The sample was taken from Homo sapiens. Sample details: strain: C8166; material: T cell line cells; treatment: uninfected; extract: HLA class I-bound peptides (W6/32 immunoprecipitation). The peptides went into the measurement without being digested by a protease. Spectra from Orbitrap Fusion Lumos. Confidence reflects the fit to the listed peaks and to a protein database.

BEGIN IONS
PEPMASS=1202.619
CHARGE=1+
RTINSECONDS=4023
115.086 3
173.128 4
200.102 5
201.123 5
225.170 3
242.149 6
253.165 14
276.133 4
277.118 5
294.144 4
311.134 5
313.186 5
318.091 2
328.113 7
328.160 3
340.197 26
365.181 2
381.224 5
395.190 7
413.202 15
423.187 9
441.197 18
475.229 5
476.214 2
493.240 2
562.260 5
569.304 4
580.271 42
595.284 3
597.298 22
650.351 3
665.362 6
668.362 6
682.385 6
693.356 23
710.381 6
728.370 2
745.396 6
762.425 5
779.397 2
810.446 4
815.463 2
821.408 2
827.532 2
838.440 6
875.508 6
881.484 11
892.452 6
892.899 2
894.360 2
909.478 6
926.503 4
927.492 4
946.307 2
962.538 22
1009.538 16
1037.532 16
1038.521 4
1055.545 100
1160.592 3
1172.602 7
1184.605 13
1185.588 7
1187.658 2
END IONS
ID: [Gln->pyro-Glu]-QESLRIQAQF
Certainty: 99%
PTMs: cyclisation to pyroglutamate on the N-terminus; Elemental formula: C53H83N15O17; Calculated monoisotopic mass: 1201.6091 Da; Matched intensity: 57%; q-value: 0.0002; Measured neutral mass: 1201.612 Da
Assignments:
y2: 294.144
y3: 365.181
y4: 493.240
y6: 762.425
y7: 875.508
y8: 962.538
b3: 328.113
b4: 441.197
b5: 597.298
b6: 710.381
b7: 838.440
b8: 909.478
b9: 1037.532
y2-H2O: 276.133
y4-H2O: 475.229
y6-NH3: 745.396
b5-NH3: 580.271
b6-NH3: 693.356
b7-NH3: 821.408
b8-NH3: 892.452
a4: 413.202
a5: 569.304
a6: 682.385
a7: 810.446
a8: 881.484
a9: 1009.538
p-H2O: 1184.605
p-NH3: 1185.588
internal-SL-CO: 173.128
internal-QA: 200.102
internal-SL: 201.123
internal-IQ: 242.149
internal-IQA: 313.186
internal-QAQ: 328.160